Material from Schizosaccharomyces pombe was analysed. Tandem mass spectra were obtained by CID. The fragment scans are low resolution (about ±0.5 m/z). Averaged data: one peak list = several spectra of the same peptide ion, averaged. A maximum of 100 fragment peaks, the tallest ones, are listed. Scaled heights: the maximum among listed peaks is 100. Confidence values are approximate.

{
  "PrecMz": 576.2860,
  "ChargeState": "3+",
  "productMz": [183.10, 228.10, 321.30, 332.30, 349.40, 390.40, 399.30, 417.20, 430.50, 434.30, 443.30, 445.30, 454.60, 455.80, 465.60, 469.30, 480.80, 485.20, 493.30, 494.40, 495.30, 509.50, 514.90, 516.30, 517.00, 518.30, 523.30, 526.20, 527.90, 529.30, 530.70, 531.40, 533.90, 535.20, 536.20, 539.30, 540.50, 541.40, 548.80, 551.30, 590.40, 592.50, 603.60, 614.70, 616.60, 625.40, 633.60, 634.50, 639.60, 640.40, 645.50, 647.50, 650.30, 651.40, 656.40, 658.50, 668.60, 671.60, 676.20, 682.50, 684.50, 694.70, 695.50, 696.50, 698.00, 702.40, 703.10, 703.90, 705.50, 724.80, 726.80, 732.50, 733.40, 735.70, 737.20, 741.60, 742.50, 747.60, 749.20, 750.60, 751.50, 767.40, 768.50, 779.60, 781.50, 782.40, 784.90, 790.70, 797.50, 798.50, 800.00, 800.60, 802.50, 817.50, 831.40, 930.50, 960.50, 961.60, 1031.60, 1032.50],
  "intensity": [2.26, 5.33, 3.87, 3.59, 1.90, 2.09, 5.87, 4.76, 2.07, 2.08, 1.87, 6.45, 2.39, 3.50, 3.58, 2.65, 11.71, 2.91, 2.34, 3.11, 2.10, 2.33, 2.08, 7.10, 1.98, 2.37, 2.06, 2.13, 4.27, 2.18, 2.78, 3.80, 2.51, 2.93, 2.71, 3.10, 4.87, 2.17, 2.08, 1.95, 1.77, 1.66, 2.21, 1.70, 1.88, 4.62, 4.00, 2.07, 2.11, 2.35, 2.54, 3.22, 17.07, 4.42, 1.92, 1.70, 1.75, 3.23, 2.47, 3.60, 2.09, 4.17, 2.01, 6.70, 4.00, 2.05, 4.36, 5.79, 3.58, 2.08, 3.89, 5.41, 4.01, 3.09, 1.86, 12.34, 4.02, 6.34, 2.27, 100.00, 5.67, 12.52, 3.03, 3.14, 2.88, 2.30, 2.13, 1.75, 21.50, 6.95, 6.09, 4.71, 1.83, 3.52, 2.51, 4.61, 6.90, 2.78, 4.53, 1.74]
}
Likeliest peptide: GAVPNWAAYFDTLSSK
Estimated probability: 99%
Modified residues: none; Formula: C80H115N19O24; Calculated mass: 1725.8362 Da; Bonds covered: 8 of 15; Protein: Stress response protein ish1 (ish1, Q9Y7X6); Residues: 497-512
Ion assignments: 228.10: b3 | 321.30: y3 | 434.30: y4 | 480.80: y8^2 | 625.40: b6 | 650.30: y6 | 651.40: y6 13C | 741.60: y13-H2O^2 | 750.60: y13^2 | 767.40: b8 | 768.50: b8 13C | 797.50: y7 | 798.50: y7 13C | 930.50: b9 | 960.50: y8 | 961.60: y8 13C | 1031.60: y9 | 1032.50: y9 13C